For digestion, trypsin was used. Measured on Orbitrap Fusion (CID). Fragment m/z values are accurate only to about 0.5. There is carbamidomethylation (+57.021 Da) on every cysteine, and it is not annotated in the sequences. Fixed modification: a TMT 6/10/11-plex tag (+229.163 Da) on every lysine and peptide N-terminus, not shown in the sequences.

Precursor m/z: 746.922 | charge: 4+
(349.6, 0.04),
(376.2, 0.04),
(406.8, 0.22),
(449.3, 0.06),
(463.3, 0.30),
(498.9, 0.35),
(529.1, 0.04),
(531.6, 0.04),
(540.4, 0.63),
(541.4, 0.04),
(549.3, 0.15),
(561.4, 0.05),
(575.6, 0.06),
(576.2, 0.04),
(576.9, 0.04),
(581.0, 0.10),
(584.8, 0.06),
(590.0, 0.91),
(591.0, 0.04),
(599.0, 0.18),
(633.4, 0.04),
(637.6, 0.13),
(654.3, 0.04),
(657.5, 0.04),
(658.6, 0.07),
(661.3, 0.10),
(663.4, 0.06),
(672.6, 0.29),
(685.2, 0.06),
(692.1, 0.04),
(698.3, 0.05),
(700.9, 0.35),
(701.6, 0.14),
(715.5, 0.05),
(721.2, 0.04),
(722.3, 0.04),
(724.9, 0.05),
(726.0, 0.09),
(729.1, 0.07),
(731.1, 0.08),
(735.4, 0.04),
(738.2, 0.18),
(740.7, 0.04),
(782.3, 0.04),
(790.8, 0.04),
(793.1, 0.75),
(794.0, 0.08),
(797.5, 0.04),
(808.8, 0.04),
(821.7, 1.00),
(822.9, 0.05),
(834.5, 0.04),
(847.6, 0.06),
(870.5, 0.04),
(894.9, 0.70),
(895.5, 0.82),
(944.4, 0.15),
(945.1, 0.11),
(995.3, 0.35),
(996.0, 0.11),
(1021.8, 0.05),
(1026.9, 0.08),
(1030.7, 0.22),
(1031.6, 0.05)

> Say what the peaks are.
376.2 → y1 +K
463.3 → y2 +S
581.0 → y8++
637.6 → y9++ +L
793.1 → y12++ +PTL
821.7 → y13++ +G
894.9 → y14++ +F
944.4 → y15++ +V
995.3 → y16++ +T
561.4 → b3 +MSL
698.3 → b4 +H
406.8 → b5++ +N
498.9 → b7++ +LA
549.3 → b8++ +T
599.0 → b9++ +V
672.6 → b10++ +F
700.9 → b11++ +G
661.3 → b16+++
1030.7 → y17++ or b17-H2O++

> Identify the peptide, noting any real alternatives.
MSLHNLATVFGPTLLRPSEVESK
Certainty: near certain

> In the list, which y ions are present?
y1, y2, y8, y9, y12, y13, y14, y15 and y16.

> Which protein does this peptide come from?
Active breakpoint cluster region-related protein (ABR, Q12979), residues 791 to 813.